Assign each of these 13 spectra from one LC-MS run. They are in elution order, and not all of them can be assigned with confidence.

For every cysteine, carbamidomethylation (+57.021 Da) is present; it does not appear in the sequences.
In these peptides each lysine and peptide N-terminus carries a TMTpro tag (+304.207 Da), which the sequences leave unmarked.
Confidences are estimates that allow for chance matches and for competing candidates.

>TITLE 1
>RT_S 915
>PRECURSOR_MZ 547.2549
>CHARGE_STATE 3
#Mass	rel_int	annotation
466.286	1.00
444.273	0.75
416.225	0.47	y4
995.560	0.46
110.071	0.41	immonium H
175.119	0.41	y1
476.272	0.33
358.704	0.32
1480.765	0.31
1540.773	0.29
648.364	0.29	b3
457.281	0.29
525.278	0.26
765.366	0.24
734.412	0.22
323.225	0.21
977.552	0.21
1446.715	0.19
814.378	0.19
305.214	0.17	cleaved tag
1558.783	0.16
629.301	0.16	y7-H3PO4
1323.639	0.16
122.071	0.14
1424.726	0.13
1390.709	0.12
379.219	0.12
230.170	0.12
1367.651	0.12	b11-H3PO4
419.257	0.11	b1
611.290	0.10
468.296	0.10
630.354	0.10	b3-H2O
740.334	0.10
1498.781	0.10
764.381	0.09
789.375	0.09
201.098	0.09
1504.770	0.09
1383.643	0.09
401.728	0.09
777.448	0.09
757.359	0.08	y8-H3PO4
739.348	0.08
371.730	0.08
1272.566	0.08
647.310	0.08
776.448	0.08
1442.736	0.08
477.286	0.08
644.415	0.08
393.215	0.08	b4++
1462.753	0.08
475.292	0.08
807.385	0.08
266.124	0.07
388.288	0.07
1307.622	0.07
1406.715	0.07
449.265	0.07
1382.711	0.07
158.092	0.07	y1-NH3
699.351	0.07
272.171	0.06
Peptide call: NQTHQGSS[+79.9663]PGSR
Confidence: likely, 80%
Other possibilities: NQTHQGS[+79.9663]SPGSR (unlikely, 15%)
Too few site-determining ions to place the modification firmly.

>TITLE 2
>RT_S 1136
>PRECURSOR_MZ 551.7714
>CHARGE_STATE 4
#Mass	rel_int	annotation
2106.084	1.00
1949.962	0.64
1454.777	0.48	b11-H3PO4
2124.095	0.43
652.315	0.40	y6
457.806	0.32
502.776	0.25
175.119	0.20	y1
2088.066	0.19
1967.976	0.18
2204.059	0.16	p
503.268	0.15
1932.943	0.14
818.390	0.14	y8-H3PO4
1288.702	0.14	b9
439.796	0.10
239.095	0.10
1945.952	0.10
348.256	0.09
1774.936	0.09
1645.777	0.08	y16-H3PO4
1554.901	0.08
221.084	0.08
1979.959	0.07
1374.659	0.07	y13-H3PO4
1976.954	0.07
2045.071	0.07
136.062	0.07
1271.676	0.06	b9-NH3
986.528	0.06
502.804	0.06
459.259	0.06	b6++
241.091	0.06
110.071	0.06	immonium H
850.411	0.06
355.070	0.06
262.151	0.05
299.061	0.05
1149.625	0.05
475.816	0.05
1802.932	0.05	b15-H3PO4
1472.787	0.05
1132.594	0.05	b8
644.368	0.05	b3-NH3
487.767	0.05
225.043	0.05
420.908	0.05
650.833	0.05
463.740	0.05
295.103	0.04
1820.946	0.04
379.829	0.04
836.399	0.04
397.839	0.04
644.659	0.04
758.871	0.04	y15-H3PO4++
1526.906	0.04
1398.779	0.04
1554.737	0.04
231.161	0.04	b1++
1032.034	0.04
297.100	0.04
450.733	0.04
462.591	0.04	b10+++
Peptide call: REAAANTNRPS[+79.9663]PGGHER
Confidence: confident, 99%

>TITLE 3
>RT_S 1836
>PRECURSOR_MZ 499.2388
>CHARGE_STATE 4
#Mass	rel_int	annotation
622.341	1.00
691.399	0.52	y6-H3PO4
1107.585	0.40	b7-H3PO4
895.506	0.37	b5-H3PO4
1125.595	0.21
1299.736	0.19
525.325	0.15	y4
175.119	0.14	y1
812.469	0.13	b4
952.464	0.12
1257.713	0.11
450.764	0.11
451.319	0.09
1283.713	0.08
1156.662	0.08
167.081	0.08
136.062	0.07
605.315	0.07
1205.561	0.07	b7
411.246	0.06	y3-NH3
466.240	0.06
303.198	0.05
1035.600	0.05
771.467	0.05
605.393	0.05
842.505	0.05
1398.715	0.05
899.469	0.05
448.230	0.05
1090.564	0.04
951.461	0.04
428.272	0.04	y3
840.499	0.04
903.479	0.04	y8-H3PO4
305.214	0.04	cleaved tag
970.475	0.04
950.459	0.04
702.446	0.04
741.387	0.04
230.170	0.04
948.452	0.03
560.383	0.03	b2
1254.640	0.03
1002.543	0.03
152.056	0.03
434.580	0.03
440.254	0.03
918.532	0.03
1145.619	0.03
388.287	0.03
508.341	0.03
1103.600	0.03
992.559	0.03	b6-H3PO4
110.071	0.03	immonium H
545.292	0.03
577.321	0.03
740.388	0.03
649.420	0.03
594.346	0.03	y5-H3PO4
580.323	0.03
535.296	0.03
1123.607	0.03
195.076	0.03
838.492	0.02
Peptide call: VRHDT[+79.9663]PDPS[+79.9663]PPRR
Confidence: confident, 99%

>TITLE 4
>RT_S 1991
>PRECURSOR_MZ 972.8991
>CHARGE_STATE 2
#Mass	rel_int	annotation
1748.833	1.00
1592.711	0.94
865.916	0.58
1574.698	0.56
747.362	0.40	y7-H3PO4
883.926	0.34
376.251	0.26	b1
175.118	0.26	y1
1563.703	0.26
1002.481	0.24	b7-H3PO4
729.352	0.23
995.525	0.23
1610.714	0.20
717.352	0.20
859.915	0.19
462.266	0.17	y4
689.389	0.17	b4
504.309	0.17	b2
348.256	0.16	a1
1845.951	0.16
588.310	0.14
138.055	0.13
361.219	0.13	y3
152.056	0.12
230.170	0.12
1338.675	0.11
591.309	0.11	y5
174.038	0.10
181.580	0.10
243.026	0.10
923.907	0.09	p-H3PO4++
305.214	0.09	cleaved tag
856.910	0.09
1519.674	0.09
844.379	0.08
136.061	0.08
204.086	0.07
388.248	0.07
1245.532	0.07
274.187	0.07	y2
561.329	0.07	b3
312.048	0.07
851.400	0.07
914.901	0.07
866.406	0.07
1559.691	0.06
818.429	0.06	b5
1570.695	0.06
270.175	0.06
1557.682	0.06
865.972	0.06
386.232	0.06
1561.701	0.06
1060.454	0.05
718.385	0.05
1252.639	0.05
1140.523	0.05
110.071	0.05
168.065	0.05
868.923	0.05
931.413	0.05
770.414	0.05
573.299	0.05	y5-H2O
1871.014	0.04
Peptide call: AQGQES[+79.9663]DSS[+79.9663]ETSVR
Confidence: likely, 75%
Other possibilities: AQGQES[+79.9663]DS[+79.9663]SETSVR (unlikely, 20%)
Too few site-determining ions to place the modification firmly.

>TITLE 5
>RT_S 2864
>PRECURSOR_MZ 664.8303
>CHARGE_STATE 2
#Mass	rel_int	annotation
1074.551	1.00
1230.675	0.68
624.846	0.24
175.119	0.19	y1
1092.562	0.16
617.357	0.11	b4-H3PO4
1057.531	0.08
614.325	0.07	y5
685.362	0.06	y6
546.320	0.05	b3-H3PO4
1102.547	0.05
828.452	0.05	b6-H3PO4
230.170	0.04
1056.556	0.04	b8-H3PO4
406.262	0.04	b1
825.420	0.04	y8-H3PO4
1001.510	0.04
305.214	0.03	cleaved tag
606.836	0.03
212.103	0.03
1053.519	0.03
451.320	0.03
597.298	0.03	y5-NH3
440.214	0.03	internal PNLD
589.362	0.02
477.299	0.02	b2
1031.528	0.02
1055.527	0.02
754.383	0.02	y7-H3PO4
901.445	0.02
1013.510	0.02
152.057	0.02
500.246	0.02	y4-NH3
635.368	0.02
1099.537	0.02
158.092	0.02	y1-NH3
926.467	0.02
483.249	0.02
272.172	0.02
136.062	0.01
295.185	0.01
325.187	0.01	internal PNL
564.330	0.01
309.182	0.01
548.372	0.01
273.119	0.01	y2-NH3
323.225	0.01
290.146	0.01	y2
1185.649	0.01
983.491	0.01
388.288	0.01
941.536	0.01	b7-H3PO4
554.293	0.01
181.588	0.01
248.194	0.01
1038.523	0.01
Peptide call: TAS[+79.9663]APNLDR
Confidence: confident, 99%

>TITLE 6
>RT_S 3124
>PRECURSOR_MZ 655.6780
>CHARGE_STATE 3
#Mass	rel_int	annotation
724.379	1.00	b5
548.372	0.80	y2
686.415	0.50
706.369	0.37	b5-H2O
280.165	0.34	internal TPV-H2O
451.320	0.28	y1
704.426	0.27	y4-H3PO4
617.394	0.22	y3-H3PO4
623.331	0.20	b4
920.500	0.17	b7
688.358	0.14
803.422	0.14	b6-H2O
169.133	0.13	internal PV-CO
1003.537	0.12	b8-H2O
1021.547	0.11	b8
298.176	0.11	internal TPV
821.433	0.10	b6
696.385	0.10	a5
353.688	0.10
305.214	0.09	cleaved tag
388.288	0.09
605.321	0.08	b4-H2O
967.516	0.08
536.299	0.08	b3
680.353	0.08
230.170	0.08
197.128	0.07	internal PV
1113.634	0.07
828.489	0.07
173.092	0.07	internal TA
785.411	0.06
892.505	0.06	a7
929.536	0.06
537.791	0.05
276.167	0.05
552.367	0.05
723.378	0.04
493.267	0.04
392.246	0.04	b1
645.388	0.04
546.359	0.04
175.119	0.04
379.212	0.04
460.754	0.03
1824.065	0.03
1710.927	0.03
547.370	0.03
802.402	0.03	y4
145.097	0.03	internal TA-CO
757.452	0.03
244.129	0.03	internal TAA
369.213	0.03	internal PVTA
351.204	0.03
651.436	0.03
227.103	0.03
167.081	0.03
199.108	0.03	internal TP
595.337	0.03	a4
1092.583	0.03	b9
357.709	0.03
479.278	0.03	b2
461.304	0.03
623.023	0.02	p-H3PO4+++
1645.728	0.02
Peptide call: SSGSTPVTAASS[+79.9663]PK
Confidence: probable, 95%

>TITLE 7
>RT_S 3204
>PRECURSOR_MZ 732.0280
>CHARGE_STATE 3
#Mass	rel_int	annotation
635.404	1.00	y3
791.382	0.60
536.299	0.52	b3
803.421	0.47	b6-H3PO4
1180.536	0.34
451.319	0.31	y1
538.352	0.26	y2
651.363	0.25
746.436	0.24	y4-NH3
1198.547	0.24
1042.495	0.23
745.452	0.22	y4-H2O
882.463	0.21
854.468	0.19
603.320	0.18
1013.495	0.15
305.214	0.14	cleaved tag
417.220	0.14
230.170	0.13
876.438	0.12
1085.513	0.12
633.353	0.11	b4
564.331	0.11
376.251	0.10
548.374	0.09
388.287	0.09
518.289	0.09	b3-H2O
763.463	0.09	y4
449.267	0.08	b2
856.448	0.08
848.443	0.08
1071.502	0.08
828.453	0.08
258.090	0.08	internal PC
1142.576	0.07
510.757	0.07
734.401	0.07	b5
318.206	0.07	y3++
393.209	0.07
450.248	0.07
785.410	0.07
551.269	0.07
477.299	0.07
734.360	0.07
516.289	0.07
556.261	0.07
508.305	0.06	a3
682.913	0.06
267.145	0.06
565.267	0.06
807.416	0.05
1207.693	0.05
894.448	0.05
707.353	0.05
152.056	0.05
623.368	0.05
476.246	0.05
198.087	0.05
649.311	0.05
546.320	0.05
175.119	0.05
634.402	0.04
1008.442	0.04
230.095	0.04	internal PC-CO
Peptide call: GSSPTS[+79.9663]PCSSVQPSK
Confidence: probable, 90%

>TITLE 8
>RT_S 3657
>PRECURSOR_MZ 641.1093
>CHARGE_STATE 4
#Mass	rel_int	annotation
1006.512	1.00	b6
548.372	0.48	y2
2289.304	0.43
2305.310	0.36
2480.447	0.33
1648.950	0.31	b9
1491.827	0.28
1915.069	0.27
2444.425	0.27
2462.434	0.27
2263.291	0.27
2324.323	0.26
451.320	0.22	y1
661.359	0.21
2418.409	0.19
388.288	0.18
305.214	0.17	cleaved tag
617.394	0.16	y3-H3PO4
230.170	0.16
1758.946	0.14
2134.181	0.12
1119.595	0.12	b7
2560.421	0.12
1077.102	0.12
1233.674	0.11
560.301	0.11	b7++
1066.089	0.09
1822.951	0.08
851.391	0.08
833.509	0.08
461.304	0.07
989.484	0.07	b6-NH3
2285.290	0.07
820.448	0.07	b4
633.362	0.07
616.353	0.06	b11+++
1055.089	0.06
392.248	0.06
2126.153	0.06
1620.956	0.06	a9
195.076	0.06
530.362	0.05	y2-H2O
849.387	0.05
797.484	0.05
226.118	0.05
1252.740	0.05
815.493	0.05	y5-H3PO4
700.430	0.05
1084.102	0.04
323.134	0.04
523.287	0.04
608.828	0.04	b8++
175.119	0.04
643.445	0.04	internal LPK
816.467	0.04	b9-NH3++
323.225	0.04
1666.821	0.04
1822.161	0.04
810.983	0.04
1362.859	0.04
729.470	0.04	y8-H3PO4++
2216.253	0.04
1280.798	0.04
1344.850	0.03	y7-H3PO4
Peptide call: ERTEADLPKPTS[+79.9663]PK
Confidence: probable, 95%

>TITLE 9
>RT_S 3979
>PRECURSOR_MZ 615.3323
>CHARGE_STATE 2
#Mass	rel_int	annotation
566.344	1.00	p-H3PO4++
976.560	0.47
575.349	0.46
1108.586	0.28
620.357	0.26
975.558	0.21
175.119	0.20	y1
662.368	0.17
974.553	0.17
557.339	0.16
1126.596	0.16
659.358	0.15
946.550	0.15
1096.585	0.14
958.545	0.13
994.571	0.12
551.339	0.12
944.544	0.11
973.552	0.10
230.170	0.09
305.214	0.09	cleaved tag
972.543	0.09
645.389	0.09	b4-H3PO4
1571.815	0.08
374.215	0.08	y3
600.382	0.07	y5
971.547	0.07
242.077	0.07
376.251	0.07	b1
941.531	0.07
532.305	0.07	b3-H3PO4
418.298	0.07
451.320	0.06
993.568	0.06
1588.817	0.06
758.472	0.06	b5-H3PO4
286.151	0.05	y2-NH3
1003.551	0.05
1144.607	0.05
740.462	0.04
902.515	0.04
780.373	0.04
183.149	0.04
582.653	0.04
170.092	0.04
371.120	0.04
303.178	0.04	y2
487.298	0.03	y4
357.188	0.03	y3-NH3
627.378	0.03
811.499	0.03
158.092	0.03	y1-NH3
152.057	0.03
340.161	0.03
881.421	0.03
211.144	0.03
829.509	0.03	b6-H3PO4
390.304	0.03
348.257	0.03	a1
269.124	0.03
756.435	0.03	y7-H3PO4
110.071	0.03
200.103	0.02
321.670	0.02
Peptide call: ASS[+79.9663]LLAQR
Confidence: likely, 65%
Other possibilities: AS[+79.9663]SLLAQR (unlikely, 30%)
Too few site-determining ions to place the modification firmly.

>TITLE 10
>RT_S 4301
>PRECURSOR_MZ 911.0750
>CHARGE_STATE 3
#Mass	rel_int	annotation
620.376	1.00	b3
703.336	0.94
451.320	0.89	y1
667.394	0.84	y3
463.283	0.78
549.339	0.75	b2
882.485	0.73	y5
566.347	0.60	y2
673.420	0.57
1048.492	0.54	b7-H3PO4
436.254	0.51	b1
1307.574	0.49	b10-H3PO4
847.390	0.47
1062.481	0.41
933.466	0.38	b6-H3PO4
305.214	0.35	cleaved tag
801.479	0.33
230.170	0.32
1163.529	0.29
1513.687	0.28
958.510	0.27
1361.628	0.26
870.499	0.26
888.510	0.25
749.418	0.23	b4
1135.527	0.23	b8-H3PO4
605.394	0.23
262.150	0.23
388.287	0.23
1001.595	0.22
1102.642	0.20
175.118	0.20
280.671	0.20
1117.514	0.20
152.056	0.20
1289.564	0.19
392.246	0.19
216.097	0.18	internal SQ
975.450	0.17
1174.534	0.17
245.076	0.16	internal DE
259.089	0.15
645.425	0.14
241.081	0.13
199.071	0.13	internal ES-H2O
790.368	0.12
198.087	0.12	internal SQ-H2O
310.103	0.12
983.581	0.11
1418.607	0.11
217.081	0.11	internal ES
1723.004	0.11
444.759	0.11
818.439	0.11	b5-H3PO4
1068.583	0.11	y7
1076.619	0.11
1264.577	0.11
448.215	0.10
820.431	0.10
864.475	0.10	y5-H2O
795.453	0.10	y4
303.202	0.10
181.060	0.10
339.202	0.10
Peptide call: MLAES[+79.9663]DDSGDEESVSQTDK
Confidence: confident, 99%

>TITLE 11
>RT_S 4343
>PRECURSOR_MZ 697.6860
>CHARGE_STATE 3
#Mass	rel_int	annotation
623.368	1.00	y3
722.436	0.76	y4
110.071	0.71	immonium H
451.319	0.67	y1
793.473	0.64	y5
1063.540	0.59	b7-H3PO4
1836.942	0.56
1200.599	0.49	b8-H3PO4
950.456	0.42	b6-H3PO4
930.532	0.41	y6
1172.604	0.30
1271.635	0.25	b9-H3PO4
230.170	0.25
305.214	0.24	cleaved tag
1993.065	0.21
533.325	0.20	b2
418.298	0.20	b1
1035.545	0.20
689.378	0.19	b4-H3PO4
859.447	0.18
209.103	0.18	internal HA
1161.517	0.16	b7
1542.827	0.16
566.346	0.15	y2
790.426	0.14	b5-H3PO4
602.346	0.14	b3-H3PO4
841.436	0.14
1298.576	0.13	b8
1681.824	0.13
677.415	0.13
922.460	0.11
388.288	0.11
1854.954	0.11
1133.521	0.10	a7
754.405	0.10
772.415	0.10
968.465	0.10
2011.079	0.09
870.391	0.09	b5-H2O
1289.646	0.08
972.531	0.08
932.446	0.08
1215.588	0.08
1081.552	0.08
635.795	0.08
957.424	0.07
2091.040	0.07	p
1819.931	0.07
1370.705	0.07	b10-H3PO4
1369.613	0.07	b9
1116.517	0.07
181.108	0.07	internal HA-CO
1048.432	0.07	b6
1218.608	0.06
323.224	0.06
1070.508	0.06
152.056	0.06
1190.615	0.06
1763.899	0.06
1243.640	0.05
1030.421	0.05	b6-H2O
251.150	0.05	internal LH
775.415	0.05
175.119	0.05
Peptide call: LDS[+79.9663]STCLHAVGDK
Confidence: probable, 85%
Other possibilities: LDSS[+79.9663]TCLHAVGDK (unlikely, 15%)
Too few site-determining ions to place the modification firmly.

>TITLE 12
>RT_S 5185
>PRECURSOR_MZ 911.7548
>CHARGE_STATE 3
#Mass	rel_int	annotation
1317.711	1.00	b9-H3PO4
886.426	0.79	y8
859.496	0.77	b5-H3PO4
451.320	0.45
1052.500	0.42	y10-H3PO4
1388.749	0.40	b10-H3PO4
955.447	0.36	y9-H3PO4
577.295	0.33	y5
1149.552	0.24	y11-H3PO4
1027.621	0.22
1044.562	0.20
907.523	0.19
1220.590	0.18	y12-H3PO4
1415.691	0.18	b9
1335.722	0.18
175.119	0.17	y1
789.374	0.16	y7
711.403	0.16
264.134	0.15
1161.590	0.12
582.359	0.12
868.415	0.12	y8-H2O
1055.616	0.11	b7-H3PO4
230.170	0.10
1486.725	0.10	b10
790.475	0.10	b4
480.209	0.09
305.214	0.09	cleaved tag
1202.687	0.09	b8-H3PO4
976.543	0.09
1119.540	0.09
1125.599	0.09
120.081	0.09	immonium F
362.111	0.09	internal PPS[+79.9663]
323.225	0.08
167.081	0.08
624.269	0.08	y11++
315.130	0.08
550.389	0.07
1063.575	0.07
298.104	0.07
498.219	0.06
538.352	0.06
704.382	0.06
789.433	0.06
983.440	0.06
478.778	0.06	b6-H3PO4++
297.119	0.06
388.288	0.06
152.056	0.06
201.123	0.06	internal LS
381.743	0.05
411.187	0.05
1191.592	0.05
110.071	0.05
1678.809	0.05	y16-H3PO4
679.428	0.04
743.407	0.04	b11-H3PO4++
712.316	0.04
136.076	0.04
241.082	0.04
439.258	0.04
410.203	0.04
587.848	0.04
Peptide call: RLSES[+79.9663]PVFDAPPS[+79.9663]PPDSLSDR
Confidence: confident, 99%

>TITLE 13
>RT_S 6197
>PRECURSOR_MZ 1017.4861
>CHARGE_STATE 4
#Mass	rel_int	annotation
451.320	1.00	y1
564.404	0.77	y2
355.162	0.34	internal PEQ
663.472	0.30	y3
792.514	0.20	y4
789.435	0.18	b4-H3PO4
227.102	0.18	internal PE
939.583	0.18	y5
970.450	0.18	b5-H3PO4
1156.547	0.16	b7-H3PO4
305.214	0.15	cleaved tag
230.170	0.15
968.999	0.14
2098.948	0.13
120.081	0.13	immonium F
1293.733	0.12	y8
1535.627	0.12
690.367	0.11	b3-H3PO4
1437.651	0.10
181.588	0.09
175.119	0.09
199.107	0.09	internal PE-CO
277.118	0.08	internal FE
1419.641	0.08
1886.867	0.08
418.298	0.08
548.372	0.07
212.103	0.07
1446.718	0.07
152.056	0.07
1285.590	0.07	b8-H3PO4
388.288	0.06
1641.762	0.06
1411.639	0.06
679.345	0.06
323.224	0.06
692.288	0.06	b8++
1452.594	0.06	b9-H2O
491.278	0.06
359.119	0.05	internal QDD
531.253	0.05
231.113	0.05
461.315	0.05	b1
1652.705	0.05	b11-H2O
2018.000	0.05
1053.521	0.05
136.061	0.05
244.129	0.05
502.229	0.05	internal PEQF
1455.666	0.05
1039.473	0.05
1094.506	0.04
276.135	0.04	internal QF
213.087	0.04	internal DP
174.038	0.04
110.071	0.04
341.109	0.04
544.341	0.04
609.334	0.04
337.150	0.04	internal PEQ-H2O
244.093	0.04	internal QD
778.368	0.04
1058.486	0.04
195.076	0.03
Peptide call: RCS[+79.9663]VT[+79.9663]SVESTVSSGTQTAIQDDPEQFEVIK
Confidence: possible, 45%
Other possibilities: RCS[+79.9663]VTS[+79.9663]VESTVSSGTQTAIQDDPEQFEVIK (possible, 40%)
Too few site-determining ions to place the modification firmly.

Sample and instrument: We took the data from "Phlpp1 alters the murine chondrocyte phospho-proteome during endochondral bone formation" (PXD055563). Sample species: Mus musculus. Conditions of this sample: material: chondrocytes; extract: phosphopeptide enriched (Fe-NTA); fraction: 09. Digest: trypsin. Source instrument: Orbitrap Fusion Lumos.